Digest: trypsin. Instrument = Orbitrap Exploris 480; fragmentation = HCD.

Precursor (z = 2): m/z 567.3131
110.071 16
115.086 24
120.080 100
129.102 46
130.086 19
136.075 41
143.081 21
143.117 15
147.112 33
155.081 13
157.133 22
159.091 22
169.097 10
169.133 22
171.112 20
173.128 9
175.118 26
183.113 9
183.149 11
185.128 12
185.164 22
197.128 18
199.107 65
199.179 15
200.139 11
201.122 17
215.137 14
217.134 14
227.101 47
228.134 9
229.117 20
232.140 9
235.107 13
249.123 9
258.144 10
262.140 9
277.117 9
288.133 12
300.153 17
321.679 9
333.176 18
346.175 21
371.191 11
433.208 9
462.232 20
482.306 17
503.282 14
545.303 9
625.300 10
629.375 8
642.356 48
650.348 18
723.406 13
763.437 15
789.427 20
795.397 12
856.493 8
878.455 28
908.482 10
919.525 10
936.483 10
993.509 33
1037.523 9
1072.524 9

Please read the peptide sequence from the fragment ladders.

The neutral mass calculated from the precursor m/z 567.3131 and charge 2+ is 1132.612 Da.

y series, read from the C-terminus, beginning at water plus a proton (19.018):
y1 147.112: +128.094 = K
y2 262.140: +115.028 = D
y3 333.176: +71.036 = A
y5 503.282: +170.106 = perhaps A + V, or G + L/I (order unknown)
y6 650.348: +147.066 = F
y7 763.437: +113.089 = L/I
y8 878.455: +115.018 = D
Remaining mass between the last y ion and MH+: 255.16 = perhaps R + V (order unknown)

b ions read from the N-terminal end; the starting point is a proton (1.007):
b2 143.081: +142.074 = maybe A + A
b4 371.191: +228.110 = perhaps D + L/I, or E + V, or M + P (order unknown)

From b 143.081, y 878.455 and the neutral mass: 113.09 = L/I

What the steps support is (142.074 Da)LDLF(170.106 Da)ADK; they leave the rest open. L is written for L/I.

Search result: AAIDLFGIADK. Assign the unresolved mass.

142.074 = AA (calculated 142.074)
170.106 = GI (calculated 170.106)
The whole peptide comes to 1132.613 Da, against 1132.612 measured.

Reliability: 99%
Ion assignments:
115.09 a2
120.08 immonium F
129.10 y1-H2O
130.09 y1-NH3
143.08 b2
147.11 y1
262.14 y2
300.15 internal AID
333.18 y3
371.19 b4
433.21 internal DLFG
503.28 y5
650.35 y6
763.44 y7
878.46 y8